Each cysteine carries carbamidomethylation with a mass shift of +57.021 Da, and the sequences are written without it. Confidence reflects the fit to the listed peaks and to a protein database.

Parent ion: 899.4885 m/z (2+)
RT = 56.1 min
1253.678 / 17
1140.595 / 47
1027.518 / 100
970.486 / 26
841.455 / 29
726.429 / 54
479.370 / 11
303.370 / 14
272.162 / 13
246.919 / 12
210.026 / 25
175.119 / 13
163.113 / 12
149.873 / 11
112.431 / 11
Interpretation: SALATTLLGEDGPAAALAR
Posterior probability: 0.90
Formula: C77H132N22O27
Calculated mass: 1796.9632 Da
Bonds covered: 8 of 18
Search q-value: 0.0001
Neutral mass: 1796.962 Da
Order not fixed by the main ion series: S1-L3, A4-T6, G12-A18
Assigned peaks:
1253.678 / 17 = y13
1140.595 / 47 = y12
1027.518 / 100 = y11
970.486 / 26 = y10
841.455 / 29 = y9
726.429 / 54 = y8
479.370 / 11 = none
303.370 / 14 = none
272.162 / 13 = b3
246.919 / 12 = none
210.026 / 25 = none
175.119 / 13 = y1
163.113 / 12 = none
149.873 / 11 = none
112.431 / 11 = none

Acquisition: Proteolytic enzyme: trypsin. These are HCD spectra acquired on Q Exactive.